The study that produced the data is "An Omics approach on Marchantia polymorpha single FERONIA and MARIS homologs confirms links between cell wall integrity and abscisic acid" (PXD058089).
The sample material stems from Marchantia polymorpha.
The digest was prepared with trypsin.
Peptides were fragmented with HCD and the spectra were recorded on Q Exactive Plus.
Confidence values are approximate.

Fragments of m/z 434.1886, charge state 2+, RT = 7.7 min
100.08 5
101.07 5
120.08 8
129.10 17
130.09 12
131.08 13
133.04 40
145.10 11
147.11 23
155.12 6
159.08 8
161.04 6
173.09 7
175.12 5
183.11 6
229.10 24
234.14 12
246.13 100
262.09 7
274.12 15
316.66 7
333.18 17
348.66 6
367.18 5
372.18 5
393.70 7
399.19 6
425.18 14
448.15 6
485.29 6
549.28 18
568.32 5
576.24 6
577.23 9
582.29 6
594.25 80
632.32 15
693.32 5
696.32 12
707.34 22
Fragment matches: y1 +K (147.11), y3 +GE (333.18), y5 +C[Carbamidomethyl]T (594.25), y6 +L (707.34), b2 +C[Carbamidomethyl]L (274.12), y1-H2O (129.10), y1-NH3 (130.09), y5-H2O (576.24), y5-NH3 (577.23), a1 (133.04), a2 (246.13), prec-H2O^2 (425.18), internal-TG-CO (131.08), internal-TG (159.08), internal-C[Carbamidomethyl]T (262.09), internal-C[Carbamidomethyl]TGE (448.15)
Proposed peptides:
- C[Carbamidomethyl]LC[Carbamidomethyl]TGEK - 0.95
Modified residues: carbamidomethylation on C1 and carbamidomethylation on C3
Monoisotopic mass: 866.3626 Da
Error: +0.0 ppm
Protein match: Peptidyl-prolyl cis-trans isomerase (AXG93_3932s1030, A0A176VHH1)